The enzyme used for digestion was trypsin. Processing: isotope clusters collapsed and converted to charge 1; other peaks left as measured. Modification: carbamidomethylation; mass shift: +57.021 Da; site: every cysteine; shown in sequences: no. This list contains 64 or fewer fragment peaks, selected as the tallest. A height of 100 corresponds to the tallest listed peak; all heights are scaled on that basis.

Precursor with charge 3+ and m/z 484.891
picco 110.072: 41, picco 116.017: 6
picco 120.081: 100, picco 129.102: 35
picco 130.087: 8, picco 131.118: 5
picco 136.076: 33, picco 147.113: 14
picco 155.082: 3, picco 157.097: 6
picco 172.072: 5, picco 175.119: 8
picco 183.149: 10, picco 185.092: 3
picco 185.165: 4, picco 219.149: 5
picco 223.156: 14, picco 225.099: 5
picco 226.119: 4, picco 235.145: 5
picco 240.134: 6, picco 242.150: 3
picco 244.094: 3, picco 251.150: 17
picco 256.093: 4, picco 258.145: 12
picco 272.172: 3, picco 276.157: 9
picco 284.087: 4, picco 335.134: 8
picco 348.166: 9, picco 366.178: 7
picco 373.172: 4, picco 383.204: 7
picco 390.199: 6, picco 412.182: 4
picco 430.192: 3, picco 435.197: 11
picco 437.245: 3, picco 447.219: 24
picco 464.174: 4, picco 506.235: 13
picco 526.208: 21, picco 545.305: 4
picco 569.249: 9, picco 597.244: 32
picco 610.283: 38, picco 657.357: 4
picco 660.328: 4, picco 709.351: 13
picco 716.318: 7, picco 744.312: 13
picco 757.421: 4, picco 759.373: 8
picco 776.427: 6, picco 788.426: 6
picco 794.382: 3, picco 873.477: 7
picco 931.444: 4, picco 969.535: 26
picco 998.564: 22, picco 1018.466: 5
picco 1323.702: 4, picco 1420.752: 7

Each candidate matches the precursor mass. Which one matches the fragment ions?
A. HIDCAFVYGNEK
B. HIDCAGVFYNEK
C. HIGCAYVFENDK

A
The b and y ion matches total 11 for A, 7 for B and 2 for C.

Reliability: high, 99%
Peak annotations: 110.072 (immonium H) | 120.081 (immonium F) | 129.102 (y1-18) | 130.087 (y1-17) | 136.076 (immonium Y) | 147.113 (y1) | 172.072 (internal-GN) | 223.156 (a2) | 244.094 (internal-NE) | 251.150 (b2) | 258.145 (y2-18) | 276.157 (y2) | 335.134 (internal-YGN) | 348.166 (b3-18) | 366.178 (b3) | 373.172 (y3-17) | 390.199 (y3) | 430.192 (y4-17) | 447.219 (y4) | 464.174 (internal-YGNE) | 526.208 (b4) | 569.249 (a5) | 597.244 (b5) | 610.283 (y5) | 709.351 (y6) | 716.318 (a6) | 744.312 (b6)